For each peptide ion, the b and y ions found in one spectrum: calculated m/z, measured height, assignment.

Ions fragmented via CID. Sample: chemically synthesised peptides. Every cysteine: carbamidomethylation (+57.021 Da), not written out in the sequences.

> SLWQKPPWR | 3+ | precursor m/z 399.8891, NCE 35
<pre>
{175.119, 1%} y1
{181.103, 1%} y2 2+
{201.123, 9%} b2
{278.156, 3%} y4 2+
{322.182, 3%} b5 2+
{342.203, 2%} y5 2+
{361.198, 1%} y2
{370.708, 2%} b6 2+
{387.203, 2%} b3
{406.232, 1%} y6 2+
{419.235, 1%} b7 2+
{458.251, 1%} y3
{499.272, 100%} y7 2+
{512.274, 1%} b8 2+
{515.261, 1%} b4
{555.304, 4%} y4
{643.356, 1%} b5
{683.399, 1%} y5
{740.409, 1%} b6
{811.457, 1%} y6
</pre>

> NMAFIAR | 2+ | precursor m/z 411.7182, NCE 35
<pre>
{175.119, 1%} y1
{246.091, 48%} b2
{246.156, 48%} y2
{253.658, 1%} y4 2+
{289.176, 1%} y5 2+
{317.128, 25%} b3
{354.697, 4%} y6 2+
{359.240, 15%} y3
{464.196, 7%} b4
{506.309, 44%} y4
{577.280, 100%} b5
{577.346, 100%} y5
{648.317, 1%} b6
{708.386, 1%} y6
</pre>

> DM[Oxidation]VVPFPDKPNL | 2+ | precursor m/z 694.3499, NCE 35
<pre>
{246.145, 1%} y2
{263.070, 12%} b2
{342.190, 1%} y6 2+
{343.198, 2%} y3
{362.138, 29%} b3
{461.206, 36%} b4
{464.250, 1%} y8 2+
{471.293, 2%} y4
{513.785, 1%} y9 2+
{523.255, 1%} b9 2+
{558.259, 1%} b5
{563.319, 1%} y10 2+
{571.781, 1%} b10 2+
{586.320, 1%} y5
{628.803, 2%} b11 2+
{636.836, 1%} y11 2+
{683.372, 14%} y6
{705.328, 6%} b6
{802.380, 1%} b7
{830.441, 1%} y7
{917.407, 1%} b8
{927.493, 100%} y8
{1026.562, 5%} y9
{1045.502, 3%} b9
{1125.630, 2%} y10
{1142.555, 1%} b10
{1256.598, 1%} b11
</pre>

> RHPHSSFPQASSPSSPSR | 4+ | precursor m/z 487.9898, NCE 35
<pre>
{175.119, 1%} y1
{176.765, 1%} b4 3+
{180.106, 1%} y3 2+
{196.114, 1%} b3 2+
{223.622, 1%} y4 2+
{262.151, 1%} y2
{264.643, 2%} b4 2+
{267.138, 1%} y5 2+
{294.167, 2%} b2
{308.159, 3%} b5 2+
{315.664, 75%} y6 2+
{316.160, 75%} b8 3+
{359.180, 31%} y7 2+
{359.204, 31%} y3
{382.525, 41%} b10 3+
{391.220, 1%} b3
{402.696, 4%} y8 2+
{411.535, 20%} b11 3+
{425.209, 15%} b7 2+
{438.215, 4%} y9 2+
{440.546, 32%} b12 3+
{446.236, 8%} y4
{473.736, 8%} b8 2+
{501.908, 5%} b14 3+
{502.244, 5%} y10 2+
{528.279, 1%} b4
{530.918, 2%} b15 3+
{533.268, 7%} y5
{537.765, 12%} b9 2+
{550.770, 2%} y11 2+
{552.597, 1%} y16 3+
{563.269, 1%} b16 3+
{573.284, 14%} b10 2+
{592.280, 1%} b17 3+
{598.284, 1%} y17 3+
{615.311, 1%} b5
{616.800, 22%} b11 2+
{624.304, 2%} y12 2+
{630.321, 100%} y6
{660.316, 58%} b12 2+
{667.820, 3%} y13 2+
{702.343, 1%} b6
{711.336, 1%} y14 2+
{717.353, 10%} y7
{752.358, 1%} b14 2+
{795.874, 1%} b15 2+
{804.385, 4%} y8
{828.392, 1%} y16 2+
{844.400, 1%} b16 2+
{875.422, 1%} y9
</pre>

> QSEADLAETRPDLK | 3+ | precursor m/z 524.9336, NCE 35
<pre>
{147.113, 1%} y1
{188.116, 1%} y3 2+
{216.098, 1%} b2
{236.642, 1%} y4 2+
{260.197, 100%} y2
{314.692, 1%} y5 2+
{345.140, 1%} b3
{365.216, 18%} y6 2+
{375.224, 1%} y3
{416.178, 1%} b4
{429.738, 18%} y7 2+
{465.256, 48%} y8 2+
{472.277, 5%} y4
{521.798, 1%} y9 2+
{531.205, 1%} b5
{551.262, 2%} b10 2+
{579.312, 48%} y10 2+
{614.830, 33%} y11 2+
{628.378, 3%} y5
{644.289, 1%} b6
{657.302, 51%} b12 2+
{679.352, 24%} y12 2+
{713.844, 6%} b13 2+
{715.326, 1%} b7
{722.868, 10%} y13 2+
{729.425, 4%} y6
{844.368, 1%} b8
{858.468, 2%} y7
{929.505, 1%} y8
{945.416, 1%} b9
{1042.589, 1%} y9
{1101.517, 1%} b10
{1157.616, 1%} y10
{1313.597, 1%} b12
</pre>

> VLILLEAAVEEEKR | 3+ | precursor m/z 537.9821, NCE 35
<pre>
{175.119, 2%} y1
{213.160, 57%} b2
{216.632, 1%} y3 2+
{281.153, 7%} y4 2+
{303.214, 6%} y2
{326.244, 22%} b3
{395.209, 1%} y6 2+
{430.727, 5%} y7 2+
{432.257, 2%} y3
{439.328, 16%} b4
{466.246, 9%} y8 2+
{530.767, 19%} y9 2+
{552.412, 6%} b5
{561.299, 5%} y4
{587.309, 56%} y10 2+
{643.851, 100%} y11 2+
{681.455, 5%} b6
{690.342, 3%} y5
{719.414, 2%} b13 2+
{752.492, 1%} b7
{756.935, 48%} y13 2+
{789.410, 1%} y6
{823.529, 2%} b8
{860.447, 1%} y7
{922.597, 1%} b9
{931.484, 1%} y8
{1051.640, 1%} b10
{1060.527, 1%} y9
{1173.611, 1%} y10
</pre>

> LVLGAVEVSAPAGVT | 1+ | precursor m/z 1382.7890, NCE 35
<pre>
{383.265, 1%} b4
{444.245, 5%} y5
{454.302, 1%} b5
{515.282, 4%} y6
{553.371, 4%} b6
{602.314, 4%} y7
{682.413, 19%} b7
{701.383, 5%} y8
{781.482, 49%} b8
{830.425, 8%} y9
{868.514, 18%} b9
{929.494, 2%} y10
{939.551, 91%} b10
{1000.531, 1%} y11
{1036.604, 5%} b11
{1057.552, 5%} y12
{1107.641, 9%} b12
{1164.662, 26%} b13
{1170.636, 9%} y13
{1263.731, 100%} b14
{1269.705, 1%} y14
</pre>

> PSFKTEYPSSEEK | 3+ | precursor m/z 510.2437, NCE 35
<pre>
{147.113, 1%} y1
{185.092, 8%} b2
{203.103, 2%} y3 2+
{276.155, 28%} y2
{281.155, 1%} b5 2+
{290.135, 1%} y5 2+
{332.160, 3%} b3
{338.661, 70%} y6 2+
{345.676, 4%} b6 2+
{405.198, 3%} y3
{420.193, 9%} y7 2+
{427.208, 45%} b7 2+
{460.255, 11%} b4
{475.735, 12%} b8 2+
{492.230, 20%} y4
{519.251, 2%} b9 2+
{535.238, 1%} y9 2+
{561.303, 4%} b5
{562.767, 2%} b10 2+
{579.262, 28%} y5
{599.285, 6%} y10 2+
{627.288, 31%} b11 2+
{672.820, 48%} y11 2+
{676.315, 100%} y6
{690.346, 9%} b6
{691.809, 10%} b12 2+
{716.336, 85%} y12 2+
{839.378, 14%} y7
{853.409, 36%} b7
{950.462, 1%} b8
{968.421, 3%} y8
{1037.494, 1%} b9
{1069.468, 9%} y9
{1124.526, 1%} b10
</pre>

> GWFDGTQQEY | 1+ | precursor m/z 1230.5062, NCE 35
<pre>
{391.176, 1%} b3
{439.182, 5%} y3
{506.203, 3%} b4
{563.225, 2%} b5
{567.241, 9%} y4
{664.273, 9%} b6
{668.289, 5%} y5
{725.310, 11%} y6
{792.331, 25%} b7
{840.337, 21%} y7
{920.390, 40%} b8
{987.405, 63%} y8
{1049.432, 100%} b9
{1173.485, 2%} y9
</pre>

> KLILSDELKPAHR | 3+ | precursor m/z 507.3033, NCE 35
<pre>
{175.119, 5%} y1
{240.638, 3%} y4 2+
{242.186, 5%} b2
{278.197, 1%} b5 2+
{304.685, 2%} y5 2+
{312.178, 2%} y2
{335.710, 1%} b6 2+
{355.270, 3%} b3
{361.227, 7%} y6 2+
{383.215, 2%} y3
{400.232, 3%} b7 2+
{425.748, 10%} y7 2+
{456.774, 2%} b8 2+
{468.354, 4%} b4
{480.268, 50%} y4
{483.262, 4%} y8 2+
{526.778, 9%} y9 2+
{555.386, 2%} b5
{569.348, 1%} b10 2+
{583.320, 25%} y10 2+
{608.363, 5%} y5
{639.862, 47%} y11 2+
{670.413, 5%} b6
{673.396, 8%} b12 2+
{696.404, 100%} y12 2+
{721.447, 2%} y6
{799.456, 7%} b7
{850.489, 2%} y7
{912.540, 10%} b8
{965.516, 1%} y8
{1040.635, 2%} b9
{1052.548, 1%} y9
{1165.632, 1%} y10
{1278.716, 1%} y11
</pre>

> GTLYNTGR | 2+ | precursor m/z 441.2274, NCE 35
<pre>
{159.076, 8%} b2
{175.119, 2%} y1
{224.119, 1%} y4 2+
{232.140, 6%} y2
{272.160, 11%} b3
{305.651, 1%} y5 2+
{333.188, 13%} y3
{362.193, 96%} y6 2+
{412.717, 2%} y7 2+
{435.224, 1%} b4
{447.231, 39%} y4
{549.267, 6%} b5
{610.294, 100%} y5
{650.314, 3%} b6
{707.336, 1%} b7
{723.378, 37%} y6
</pre>

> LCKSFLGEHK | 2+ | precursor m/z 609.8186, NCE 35
<pre>
{274.122, 26%} b2
{284.172, 10%} y2
{365.698, 6%} y6 2+
{375.204, 1%} b6 2+
{402.217, 4%} b3
{409.214, 5%} y7 2+
{413.214, 2%} y3
{468.236, 2%} b8 2+
{470.236, 23%} y4
{473.261, 11%} y8 2+
{489.249, 32%} b4
{536.766, 53%} b9 2+
{553.277, 31%} y9 2+
{583.320, 25%} y5
{636.317, 6%} b5
{730.388, 100%} y6
{749.401, 20%} b6
{806.423, 3%} b7
{817.420, 55%} y7
{935.466, 24%} b8
{945.515, 38%} y8
{1072.524, 19%} b9
{1105.546, 1%} y9
</pre>

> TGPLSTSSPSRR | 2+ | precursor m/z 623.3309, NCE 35
<pre>
{175.119, 6%} y1
{256.129, 29%} b3
{331.220, 3%} y2
{345.188, 5%} y6 2+
{369.213, 13%} b4
{418.252, 4%} y3
{439.228, 23%} y8 2+
{456.245, 14%} b5
{495.770, 4%} y9 2+
{515.305, 43%} y4
{536.275, 32%} b11 2+
{544.296, 100%} y10 2+
{557.293, 6%} b6
{572.807, 50%} y11 2+
{602.337, 43%} y5
{644.325, 4%} b7
{689.369, 24%} y6
{731.357, 10%} b8
{790.417, 23%} y7
{828.410, 1%} b9
{877.449, 24%} y8
{915.442, 2%} b10
{990.533, 4%} y9
{1071.543, 85%} b11
{1144.607, 1%} y11
</pre>

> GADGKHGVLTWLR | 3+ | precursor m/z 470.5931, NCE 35
<pre>
{129.066, 1%} b2
{175.119, 5%} y1
{215.108, 3%} b5 2+
{237.645, 1%} y3 2+
{244.093, 17%} b3
{283.638, 5%} b6 2+
{288.169, 13%} y4 2+
{288.203, 13%} y2
{301.114, 1%} b4
{312.148, 6%} b7 2+
{344.711, 7%} y5 2+
{361.683, 27%} b8 2+
{394.245, 1%} y6 2+
{418.225, 31%} b9 2+
{429.209, 2%} b5
{474.282, 6%} y3
{491.285, 12%} y8 2+
{555.333, 3%} y9 2+
{561.788, 3%} b11 2+
{566.268, 4%} b6
{575.330, 60%} y4
{583.843, 31%} y10 2+
{618.330, 3%} b12 2+
{623.290, 6%} b7
{641.357, 100%} y11 2+
{676.875, 1%} y12 2+
{688.414, 45%} y5
{722.358, 10%} b8
{787.482, 2%} y6
{835.442, 3%} b9
{844.504, 6%} y7
{936.490, 1%} b10
{981.563, 2%} y8
{1122.569, 1%} b11
</pre>